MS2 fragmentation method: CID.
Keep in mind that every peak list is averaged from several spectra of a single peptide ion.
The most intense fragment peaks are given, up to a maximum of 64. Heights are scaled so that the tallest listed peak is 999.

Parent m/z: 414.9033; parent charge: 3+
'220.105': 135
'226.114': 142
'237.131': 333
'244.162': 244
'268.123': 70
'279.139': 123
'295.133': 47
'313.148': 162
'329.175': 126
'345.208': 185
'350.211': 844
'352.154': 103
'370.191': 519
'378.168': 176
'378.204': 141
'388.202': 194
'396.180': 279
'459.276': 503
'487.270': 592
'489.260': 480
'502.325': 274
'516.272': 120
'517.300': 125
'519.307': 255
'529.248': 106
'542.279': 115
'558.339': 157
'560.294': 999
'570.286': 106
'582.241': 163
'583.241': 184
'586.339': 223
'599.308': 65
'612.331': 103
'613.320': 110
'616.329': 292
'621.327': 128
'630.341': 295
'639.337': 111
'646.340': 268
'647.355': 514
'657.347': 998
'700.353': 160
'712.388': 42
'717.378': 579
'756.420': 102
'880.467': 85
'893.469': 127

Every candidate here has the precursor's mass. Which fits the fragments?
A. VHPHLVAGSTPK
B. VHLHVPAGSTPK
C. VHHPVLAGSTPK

(B)

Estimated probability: 99%
What each peak is: 560.294: y6 | 657.347: y7 | 350.211: b3 | 487.270: b4 | 459.276: a4 | 489.260: y5 | 237.131: b2 | 244.162: y2 | 586.339: b5 | 388.202: internal HLH | 345.208: y3 | 313.148: internal PAGS | 558.339: a5 | 226.114: internal PAG | 893.469: y9 | 329.175: y7^2 | 542.279: y6-H2O | 639.337: y7-H2O | 756.420: y8 | 880.467: b9-H2O